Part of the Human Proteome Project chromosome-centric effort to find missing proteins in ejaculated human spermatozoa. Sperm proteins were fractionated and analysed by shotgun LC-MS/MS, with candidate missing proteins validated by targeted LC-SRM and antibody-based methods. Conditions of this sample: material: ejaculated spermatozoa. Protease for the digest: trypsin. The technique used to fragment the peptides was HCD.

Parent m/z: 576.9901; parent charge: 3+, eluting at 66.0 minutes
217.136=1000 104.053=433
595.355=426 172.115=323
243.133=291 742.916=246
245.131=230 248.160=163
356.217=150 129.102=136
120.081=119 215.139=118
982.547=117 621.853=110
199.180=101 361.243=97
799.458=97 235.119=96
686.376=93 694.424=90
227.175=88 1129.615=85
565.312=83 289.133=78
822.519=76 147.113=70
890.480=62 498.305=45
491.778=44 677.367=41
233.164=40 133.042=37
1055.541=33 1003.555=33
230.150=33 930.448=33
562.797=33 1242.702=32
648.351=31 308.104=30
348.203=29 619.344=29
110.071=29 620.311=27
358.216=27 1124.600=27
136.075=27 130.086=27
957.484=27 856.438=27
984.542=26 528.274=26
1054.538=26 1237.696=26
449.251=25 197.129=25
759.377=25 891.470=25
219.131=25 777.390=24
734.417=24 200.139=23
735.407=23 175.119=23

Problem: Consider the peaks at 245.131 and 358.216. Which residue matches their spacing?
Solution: Gap: 113.085 | Match: leucine or isoleucine (L/I) | Residue mass: 113.084

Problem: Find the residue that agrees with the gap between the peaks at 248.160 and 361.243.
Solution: The match is leucine or isoleucine (L/I): gap 113.083, residue mass 113.084.

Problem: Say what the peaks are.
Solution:
| m/z | ion |
|---|---|
| 147.113 | y1 |
| 248.160 | y2 |
| 361.243 | y3 |
| 498.305 | y4 |
| 595.355 | y5 |
| 694.424 | y6 |
| 822.519 | y7 |
| 982.547 | y8 |
| 491.778 | y8(2+) |
| 1129.615 | y9 |
| 565.312 | y9(2+) |
| 1242.702 | y10 |
| 621.853 | y10(2+) |
| 686.376 | y11(2+) |
| 742.916 | y12(2+) |
| 799.458 | y13(2+) |
| 245.131 | b2 |
| 358.216 | b3 |
| 129.102 | y1-18 |
| 130.086 | y1-17 |
| 230.150 | y2-18 |
| 677.367 | y11-18(2+) |
| 217.136 | a2 |
| 197.129 | int. VP |
| 199.180 | int. LL-28 |
| 215.139 | int. LT |
| 227.175 | int. LL |
| 235.119 | int. PH |
| 243.133 | int. LE |
| 289.133 | int. C[Carbamidomethyl]K |
| 308.104 | int. FC[Carbamidomethyl] |
| 348.203 | int. PHL |
| 356.217 | int. LLE |
| 449.251 | int. PHLT |
| 104.053 | M immonium |
| 110.071 | H immonium |
| 120.081 | F immonium |
| 133.042 | C(cam) immonium |

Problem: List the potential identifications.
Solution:
- MLLELFC[Carbamidomethyl]KVPHLTK	99%

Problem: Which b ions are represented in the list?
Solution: b2 and b3.

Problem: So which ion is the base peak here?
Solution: At m/z 217.136: a2, corresponding to the first 2 residues (ML), charge 1+, minus CO.

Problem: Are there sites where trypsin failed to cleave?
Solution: 1, on the C-terminal side of K8.